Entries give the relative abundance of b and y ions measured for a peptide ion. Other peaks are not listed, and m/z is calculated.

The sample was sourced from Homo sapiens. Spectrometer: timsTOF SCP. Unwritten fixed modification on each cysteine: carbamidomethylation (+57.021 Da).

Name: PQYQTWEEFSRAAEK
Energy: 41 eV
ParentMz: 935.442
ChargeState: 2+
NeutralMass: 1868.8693
mass/charge           Relative intensity    annotation
1353.643              237                   y11
937.474               811                   y8
808.431               213                   y7
804.367               459                   b6
661.363               557                   y6
618.288               999                   b5
574.331               385                   y5
517.241               958                   b4
418.230               598                   y4
389.182               581                   b3
//

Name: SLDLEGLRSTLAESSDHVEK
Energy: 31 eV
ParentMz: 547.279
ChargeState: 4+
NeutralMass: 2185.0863
mass/charge           Relative intensity    annotation
1001.453              80                    y9
930.416               812                   y8
879.437               776                   y16++
814.916               437                   y15++
801.374               999                   y7
729.863               963                   y13++
714.342               705                   y6
627.310               500                   y5
608.296               562                   y11++
593.327               473                   b11++
316.150               740                   b3
201.123               500                   b2
//

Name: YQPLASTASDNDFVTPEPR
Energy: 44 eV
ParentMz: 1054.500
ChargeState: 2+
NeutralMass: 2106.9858
mass/charge           Relative intensity    annotation
1509.686              288                   b14
1448.665              512                   y13
1276.580              424                   y11
1263.549              799                   b12
1189.548              400                   y10
960.479               536                   y8
919.452               320                   b9
845.452               464                   y7
832.420               431                   b8
761.383               527                   b7
698.383               527                   y6
660.335               663                   b6
599.315               927                   y5
573.303               999                   b5
502.266               679                   b4
498.267               847                   y4
401.214               488                   y3
389.182               424                   b3
292.129               623                   b2
//

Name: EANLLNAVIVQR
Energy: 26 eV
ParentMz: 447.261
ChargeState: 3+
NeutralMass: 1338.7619
mass/charge           Relative intensity    annotation
685.436               306                   y6
655.341               543                   b6
614.398               331                   y5
541.298               543                   b5
515.330               543                   y4
428.214               999                   b4
402.246               412                   y3
315.130               512                   b3
//

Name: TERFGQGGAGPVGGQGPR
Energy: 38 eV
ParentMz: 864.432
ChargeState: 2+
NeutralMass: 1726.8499
mass/charge           Relative intensity    annotation
1194.597              999                   y14
1009.517              988                   y12
824.437               988                   y9
776.369               688                   b7
670.363               611                   y7
591.289               810                   b5
//

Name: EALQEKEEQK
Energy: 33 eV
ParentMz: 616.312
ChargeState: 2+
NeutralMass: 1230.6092
mass/charge           Relative intensity    annotation
1085.511              618                   b9
1031.537              400                   y8
957.452               636                   b8
918.453               436                   y7
790.394               718                   y6
661.352               509                   y5
571.272               590                   b5
533.257               999                   y4
442.230               899                   b4
404.214               808                   y3
//

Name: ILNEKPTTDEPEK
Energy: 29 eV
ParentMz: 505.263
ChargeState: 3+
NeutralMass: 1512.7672
mass/charge           Relative intensity    annotation
1173.563              51                    y10
1044.521              427                   y9
916.426               780                   y8
819.373               550                   y7
718.325               73                    y6
700.849               404                   y12++
644.307               999                   y11++
617.278               404                   y5
587.285               847                   y10++
522.764               629                   y9++
506.769               657                   b9++
502.251               623                   y4
470.261               213                   b4
458.717               618                   y8++
373.208               825                   y3
276.155               247                   y2
//

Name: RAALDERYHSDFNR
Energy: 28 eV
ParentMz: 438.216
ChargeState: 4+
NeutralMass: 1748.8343
mass/charge           Relative intensity    annotation
1593.740              37                    y13
938.411               292                   y7
731.347               448                   b12++
669.795               370                   y10++
657.813               267                   b11++
656.336               366                   b6
638.289               588                   y5
600.299               489                   b10++
556.783               596                   b9++
551.257               341                   y4
547.760               103                   y8++
527.294               921                   b5
488.254               904                   b8++
469.709               395                   y7++
436.230               456                   y3
412.267               551                   b4
406.722               999                   b7++
299.183               251                   b3
289.162               428                   y2
//

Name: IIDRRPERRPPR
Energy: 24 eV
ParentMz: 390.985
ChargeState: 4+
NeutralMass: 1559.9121
mass/charge           Relative intensity    annotation
880.500               219                   b7
751.457               322                   b6
654.405               514                   b5
532.315               476                   y8++
525.326               686                   y4
518.804               612                   b8++
454.265               598                   y7++
440.754               462                   b7++
369.224               999                   y3
342.202               453                   b3
341.217               654                   y5++
327.706               495                   b5++
//

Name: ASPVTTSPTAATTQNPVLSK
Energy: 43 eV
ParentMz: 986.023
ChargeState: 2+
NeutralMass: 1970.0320
mass/charge           Relative intensity    annotation
1327.722              367                   y13
1085.547              510                   b12
1058.584              170                   y10
987.547               707                   y9
913.463               380                   b10
886.499               136                   y8
657.393               605                   y6
644.325               999                   b7
557.293               720                   b6
543.350               578                   y5
456.245               476                   b5
355.198               476                   b4
347.229               734                   y3
//

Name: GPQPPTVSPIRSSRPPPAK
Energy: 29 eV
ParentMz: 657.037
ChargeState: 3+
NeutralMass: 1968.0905
mass/charge           Relative intensity    annotation
908.015               647                   y17++
843.986               841                   y16++
795.460               726                   y15++
603.359               539                   y11++
578.293               302                   b6
380.193               999                   b4
283.140               776                   b3
//

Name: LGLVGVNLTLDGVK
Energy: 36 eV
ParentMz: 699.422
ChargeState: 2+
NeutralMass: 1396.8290
mass/charge           Relative intensity    annotation
1114.647              232                   y11
1015.578              716                   y10
958.557               364                   y9
859.488               949                   y8
766.482               170                   b8
745.445               490                   y7
653.398               421                   b7
632.361               716                   y6
539.355               427                   b6
531.314               383                   y5
440.287               899                   b5
418.230               427                   y4
383.265               641                   b4
303.203               999                   y3
284.197               993                   b3
//